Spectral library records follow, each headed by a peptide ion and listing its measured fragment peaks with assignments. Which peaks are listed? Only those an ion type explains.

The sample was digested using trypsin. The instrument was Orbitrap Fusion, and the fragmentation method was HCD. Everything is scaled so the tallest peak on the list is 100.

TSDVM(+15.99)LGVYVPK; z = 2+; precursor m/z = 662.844
129.102 46 y1-H2O
130.086 15 y1-NH3
136.075 55 imm. Y
147.112 36 y1
161.092 16 a2
171.076 8 b2-H2O
189.086 11 b2
226.155 15 y2-H2O
244.165 100 y2
286.103 17 b3-H2O
304.114 29 b3
320.160 10 internal GVY
343.234 12 y3
775.471 16 y7
858.509 9 y8-CH4SO
922.506 18 y8
Reliability: very strong, 99%